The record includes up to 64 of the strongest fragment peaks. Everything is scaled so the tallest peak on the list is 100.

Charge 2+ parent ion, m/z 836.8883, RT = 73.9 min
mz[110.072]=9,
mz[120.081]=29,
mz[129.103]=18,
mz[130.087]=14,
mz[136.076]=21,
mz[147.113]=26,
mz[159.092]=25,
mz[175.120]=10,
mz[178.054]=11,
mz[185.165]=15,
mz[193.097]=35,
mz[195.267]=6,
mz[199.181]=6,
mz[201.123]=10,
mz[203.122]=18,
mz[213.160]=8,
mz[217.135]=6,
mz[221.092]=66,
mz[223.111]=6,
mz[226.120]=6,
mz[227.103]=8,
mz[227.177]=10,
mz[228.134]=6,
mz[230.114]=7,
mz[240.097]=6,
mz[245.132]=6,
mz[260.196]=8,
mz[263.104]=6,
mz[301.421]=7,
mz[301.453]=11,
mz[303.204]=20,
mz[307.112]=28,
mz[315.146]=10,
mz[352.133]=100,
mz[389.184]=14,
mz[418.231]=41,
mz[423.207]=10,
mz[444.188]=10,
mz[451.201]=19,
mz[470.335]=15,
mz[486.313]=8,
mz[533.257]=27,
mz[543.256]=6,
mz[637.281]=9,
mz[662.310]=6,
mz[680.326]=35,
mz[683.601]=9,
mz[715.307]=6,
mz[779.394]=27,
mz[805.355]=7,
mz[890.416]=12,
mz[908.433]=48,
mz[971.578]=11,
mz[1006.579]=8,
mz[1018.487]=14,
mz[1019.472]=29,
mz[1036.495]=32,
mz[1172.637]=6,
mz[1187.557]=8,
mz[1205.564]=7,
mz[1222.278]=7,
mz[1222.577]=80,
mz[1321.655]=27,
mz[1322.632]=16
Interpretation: GYMVWQEVFDN[Deamidated]GVK
Match probability: 0.99
Error: +1.0 ppm
Explained intensity: 70%
Bond coverage: 11 of 13
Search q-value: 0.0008
Protein: Beta-hexosaminidase (hexb, A0A8M2BJ34)
Protein positions: 384-397
Taxon: Danio rerio
Order not shown by the fragments: G1-Y2, G12-V13
Peak assignments:
* 120.081 = immonium F
* 129.103 = y1-H2O
* 130.087 = y1-NH3
* 136.076 = immonium Y
* 147.113 = y1
* 159.092 = immonium W
* 193.097 = a2
* 221.092 = b2
* 263.104 = internal-FD
* 303.204 = y3
* 315.146 = internal-WQ
* 352.133 = b3
* 418.231 = y4
* 423.207 = a4
* 444.188 = internal-WQE
* 451.201 = b4
* 533.257 = y5
* 543.256 = internal-VWQE
* 637.281 = b5
* 662.310 = y6-H2O
* 680.326 = y6
* 779.394 = y7
* 908.433 = y8
* 1018.487 = y9-H2O
* 1019.472 = y9-NH3
* 1036.495 = y9
* 1222.577 = y10
* 1321.655 = y11

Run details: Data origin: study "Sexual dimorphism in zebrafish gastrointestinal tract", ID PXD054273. The biological material was derived from Danio rerio. Recorded for this sample: material: gastrointestinal tract. Protease for the digest: trypsin. Fragment spectra were generated by HCD and measured on Q Exactive HF.